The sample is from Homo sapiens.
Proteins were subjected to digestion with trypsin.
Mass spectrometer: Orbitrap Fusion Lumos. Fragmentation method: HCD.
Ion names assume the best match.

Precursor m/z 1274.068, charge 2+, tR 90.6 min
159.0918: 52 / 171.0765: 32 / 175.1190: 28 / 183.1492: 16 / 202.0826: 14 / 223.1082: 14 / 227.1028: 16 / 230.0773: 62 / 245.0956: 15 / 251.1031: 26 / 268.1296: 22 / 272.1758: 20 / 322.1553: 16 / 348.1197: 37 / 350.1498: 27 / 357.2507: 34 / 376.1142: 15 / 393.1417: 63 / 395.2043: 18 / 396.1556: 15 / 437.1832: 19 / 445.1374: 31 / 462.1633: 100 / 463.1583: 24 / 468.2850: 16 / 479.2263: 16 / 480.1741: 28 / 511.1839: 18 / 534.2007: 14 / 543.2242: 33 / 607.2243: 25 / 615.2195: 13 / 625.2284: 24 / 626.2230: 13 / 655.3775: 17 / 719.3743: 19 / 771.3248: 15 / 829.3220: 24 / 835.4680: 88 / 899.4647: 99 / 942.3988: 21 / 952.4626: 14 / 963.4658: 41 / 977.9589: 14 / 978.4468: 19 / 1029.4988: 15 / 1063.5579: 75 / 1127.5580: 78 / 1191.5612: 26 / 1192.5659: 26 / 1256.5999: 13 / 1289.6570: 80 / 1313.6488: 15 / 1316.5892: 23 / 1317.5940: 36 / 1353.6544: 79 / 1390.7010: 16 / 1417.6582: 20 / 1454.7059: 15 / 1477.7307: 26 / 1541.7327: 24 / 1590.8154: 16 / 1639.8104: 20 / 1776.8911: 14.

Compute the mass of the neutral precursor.
A neutral mass of 2546.121 Da follows from (m/z − 1.00728) × 2.

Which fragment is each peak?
{"357.2507": "y3 +PLK", "719.3743": "y6 +SM[Oxidation]Q", "963.4658": "y8 +PM[Oxidation]", "1191.5612": "y10 +PM", "1417.6582": "y12 +PE", "230.0773": "b2 +ND", "393.1417": "b3 +Y", "480.1741": "b4 +S", "829.3220": "b6 +YW", "942.3988": "b7 +L", "468.2850": "y4-NH3", "655.3775": "y6-CH4SO", "899.4647": "y8-CH4SO", "1127.5580": "y10-CH4SO", "1256.5999": "y11-CH4SO", "1353.6544": "y12-CH4SO", "1454.7059": "y13-CH4SO", "1541.7327": "y14-CH4SO", "376.1142": "b3-NH3", "462.1633": "b4-H2O", "625.2284": "b5-H2O", "202.0826": "a2", "437.1832": "internal SYW", "607.2243": "internal PM[Oxidation]SM[Oxidation]Q", "159.0918": "immonium W", "1192.5659": "y10 isotope"}

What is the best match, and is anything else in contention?
NDYSYWLSTPEPMPM[Oxidation]SM[Oxidation]QPLK
Posterior probability: 0.98
Close rivals: none

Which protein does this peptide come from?
Collagen alpha-5(IV) chain (COL4A5, P29400), residues 1533 to 1553.

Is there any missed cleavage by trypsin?
The peptide contains none.

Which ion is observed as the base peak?
You are looking at b4-H2O at m/z 462.1633, which corresponds to the first 4 residues (NDYS), charge 1+ after loss of water.